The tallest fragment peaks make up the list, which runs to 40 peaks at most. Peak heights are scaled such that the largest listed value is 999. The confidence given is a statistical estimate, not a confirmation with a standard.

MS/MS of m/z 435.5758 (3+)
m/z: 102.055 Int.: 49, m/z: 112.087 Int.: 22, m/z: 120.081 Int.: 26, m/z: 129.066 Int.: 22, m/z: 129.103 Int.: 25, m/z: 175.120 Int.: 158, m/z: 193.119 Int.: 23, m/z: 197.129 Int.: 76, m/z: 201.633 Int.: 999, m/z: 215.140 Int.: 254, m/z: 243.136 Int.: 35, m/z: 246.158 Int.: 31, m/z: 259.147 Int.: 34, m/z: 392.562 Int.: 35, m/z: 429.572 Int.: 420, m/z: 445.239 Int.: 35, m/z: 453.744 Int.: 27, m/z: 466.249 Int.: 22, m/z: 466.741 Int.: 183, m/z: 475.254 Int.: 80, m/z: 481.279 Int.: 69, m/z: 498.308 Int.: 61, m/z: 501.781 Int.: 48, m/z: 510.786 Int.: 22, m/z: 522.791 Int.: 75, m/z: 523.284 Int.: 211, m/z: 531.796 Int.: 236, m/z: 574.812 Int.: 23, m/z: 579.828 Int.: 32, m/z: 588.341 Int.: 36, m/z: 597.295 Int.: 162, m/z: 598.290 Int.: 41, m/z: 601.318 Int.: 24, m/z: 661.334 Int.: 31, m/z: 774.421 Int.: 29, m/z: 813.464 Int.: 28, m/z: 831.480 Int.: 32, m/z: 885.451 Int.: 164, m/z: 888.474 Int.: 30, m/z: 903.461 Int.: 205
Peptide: EIIFREDARR
Estimated probability: 99%
Calculated mass: 1303.6997 Da; Precursor error: +4.5 ppm; Measured neutral mass: 1303.706 Da; Stretches of unproven order: F4-E6, A8-R9
What each peak is: 102.055 -> a1; 112.087 -> R-17 immonium; 120.081 -> F immonium; 175.120 -> y1; 193.119 -> y3-17^2; 201.633 -> y3^2; 215.140 -> a2; 243.136 -> b2; 259.147 -> y4^2; 392.562 -> y9^3; 429.572 -> parent-18^3; 466.249 -> y7-18^2; 466.741 -> y7-17^2; 475.254 -> y7^2; 522.791 -> y8-18^2; 523.284 -> y8-17^2; 531.796 -> y8^2; 579.828 -> y9-17^2; 588.341 -> y9^2; 885.451 -> b7-18; 903.461 -> b7

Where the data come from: The specimen is from Desulfofundulus sp. TPOSR. Digestion protease: trypsin. Tandem mass spectra were obtained on Orbitrap Exploris 480 by means of HCD fragmentation.